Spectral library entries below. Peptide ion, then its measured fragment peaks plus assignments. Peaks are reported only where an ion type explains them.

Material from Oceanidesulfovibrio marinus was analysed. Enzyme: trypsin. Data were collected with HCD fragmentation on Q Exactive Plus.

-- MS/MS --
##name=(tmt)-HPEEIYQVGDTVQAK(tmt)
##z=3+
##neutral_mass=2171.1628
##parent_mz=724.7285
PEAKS
[101.071,14] "imm. Q"
[136.075,43] "imm. Y"
[200.139,5] "internal QV-CO"
[217.082,5] "internal DT"
[228.134,8] "internal QV"
[230.170,32] "cleaved tag"
[256.092,6] "internal GDT-H2O"
[274.103,11] "internal GDT"
[292.128,23] "internal YQ"
[339.234,6] "a1"
[361.686,53] "b4 2+"
[367.228,36] "b1"
[373.169,7] "internal VGDT"
[376.275,63] "y1"
[418.228,71] "b5 2+"
[447.312,72] "y2"
[499.760,27] "b6 2+"
[557.360,6] "y3-H2O"
[558.344,20] "y3-NH3"
[563.789,74] "b7 2+"
[575.370,100] "y3"
[593.327,17] "b3"
[613.323,23] "b8 2+"
[641.837,7] "b9 2+"
[674.439,26] "y4"
[699.347,8] "b10 2+"
[722.366,30] "b4"
[740.866,11] "b11-H2O 2+"
[775.486,15] "y5"
[835.450,49] "b5"
[890.514,9] "y6"
[929.531,5] "y7-H2O"
[947.534,39] "y7"
[998.513,28] "b6"
[1046.600,15] "y8"
[1126.571,23] "b7"
[1225.641,7] "b8"
Chance of being right: 99%

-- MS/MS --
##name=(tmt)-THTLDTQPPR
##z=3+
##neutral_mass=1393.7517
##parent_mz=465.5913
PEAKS
[101.071,13] "imm. Q"
[110.071,24] "imm. H"
[112.087,8] "imm. R-NH3"
[158.092,10] "y1-NH3"
[175.119,57] "y1"
[185.115,18] "y3 2+"
[187.144,25] "internal TL-CO"
[215.139,8] "internal TL"
[230.113,8] "internal TQ"
[230.170,19] "cleaved tag"
[234.642,35] "b2 2+"
[276.160,52] "b3-H2O 2+"
[285.165,63] "b3 2+"
[331.217,18] "b1"
[332.702,14] "b4-H2O 2+"
[351.213,7] "y3-H2O"
[352.196,25] "y3-NH3"
[369.223,100] "y3"
[390.215,26] "b5-H2O 2+"
[399.220,39] "b5 2+"
[440.280,10] "a2"
[440.739,19] "b6-H2O 2+"
[449.747,8] "b6 2+"
[459.587,24] "precursor-H2O 3+"
[468.276,55] "b2"
[480.254,8] "y4-NH3"
[497.282,13] "y4"
[551.313,15] "b3-H2O"
[569.323,22] "b3"
[598.330,51] "y5"
[695.346,7] "y6-H2O"
[713.356,71] "y6"
[797.432,11] "b5"
[826.441,19] "y7"
Chance of being right: 99%

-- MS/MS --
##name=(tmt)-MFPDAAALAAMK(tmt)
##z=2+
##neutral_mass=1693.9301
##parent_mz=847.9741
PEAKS
[120.081,14] "imm. F"
[230.170,100] "cleaved tag"
[333.215,23] "a1"
[361.210,85] "b1"
[376.275,74] "y1"
[480.284,20] "a2"
[507.316,26] "y2"
[508.279,96] "b2"
[578.353,28] "y3"
[649.390,29] "y4"
[667.866,4] "y11 2+"
[720.358,47] "b4"
[762.474,15] "y5"
[791.400,8] "b5"
[833.513,16] "y6"
[838.973,8] "precursor-H2O 2+"
[862.430,13] "b6"
[904.546,9] "y7"
[933.468,13] "b7"
[975.586,33] "y8"
[1046.553,12] "b8"
[1090.604,4] "y9"
[1117.591,11] "b9"
[1187.665,59] "y10"
[1319.665,6] "b11"
[1334.735,20] "y11"
Chance of being right: 99%

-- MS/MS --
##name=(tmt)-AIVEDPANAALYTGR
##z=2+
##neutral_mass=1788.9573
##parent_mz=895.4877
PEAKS
[112.087,2] "imm. R-NH3"
[136.076,2] "imm. Y"
[158.092,3] "y1-NH3"
[175.119,9] "y1"
[230.170,27] "cleaved tag"
[232.140,3] "y2"
[273.212,12] "a1"
[283.139,3] "internal PAN"
[301.207,48] "b1"
[316.160,5] "y3-NH3"
[333.188,5] "y3"
[386.296,11] "a2"
[414.291,43] "b2"
[479.224,2] "y4-NH3"
[485.365,4] "a3"
[496.250,5] "y4"
[513.359,22] "b3"
[591.322,5] "y5-H2O"
[609.335,3] "y5"
[614.407,2] "a4"
[642.401,16] "b4"
[680.371,2] "y6"
[751.409,4] "y7"
[757.429,99] "b5"
[865.453,2] "y8"
[886.482,6] "precursor-H2O 2+"
[925.519,2] "b7"
[936.492,1] "y9"
[1016.521,2] "y10-NH3"
[1033.542,100] "y10"
[1110.602,2] "b9"
[1148.569,9] "y11"
[1181.641,4] "b10"
[1277.611,9] "y12"
[1294.726,4] "b11"
[1376.680,14] "y13"
[1457.782,2] "b12"
[1489.760,9] "y14"
Chance of being right: 99%

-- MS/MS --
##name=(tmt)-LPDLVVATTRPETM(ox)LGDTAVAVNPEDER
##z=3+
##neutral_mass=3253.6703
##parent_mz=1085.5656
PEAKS
[175.119,14] "y1"
[230.170,30] "cleaved tag"
[304.161,53] "y2"
[315.259,20] "a1"
[343.254,63] "b1"
[419.188,4] "y3"
[555.334,21] "b3"
[628.257,2] "y5-NH3"
[645.284,4] "y5"
[648.398,5] "b10 2+"
[668.418,3] "b4"
[759.327,2] "y6"
[761.445,4] "b12 2+"
[767.487,5] "b5"
[866.553,3] "b6"
[929.430,3] "y8"
[1028.054,9] "b17 2+"
[1064.233,100] "precursor-CH4SO 3+"
[1079.563,6] "precursor-H2O 3+"
[1200.585,16] "y11"
[1244.603,2] "y23 2+"
[1305.704,2] "b23 2+"
[1318.680,4] "y25-CH4SO 2+"
[1350.681,6] "y25 2+"
[1424.719,12] "y27-CH4SO 2+"
[1456.719,14] "y27 2+"
[1476.270,6] "b26 2+"
Chance of being right: 99%

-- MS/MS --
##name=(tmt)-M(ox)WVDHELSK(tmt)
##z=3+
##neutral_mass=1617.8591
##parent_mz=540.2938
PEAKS
[110.071,100] "imm. H"
[230.170,35] "cleaved tag"
[376.275,36] "y1"
[421.750,12] "y5 2+"
[457.722,22] "b5 2+"
[463.307,51] "y2"
[518.960,25] "precursor-CH4SO 3+"
[522.243,16] "b6 2+"
[576.391,52] "y3"
[705.433,22] "y4"
[713.380,25] "b4-CH4SO"
[777.378,17] "b4"
Chance of being right: 99%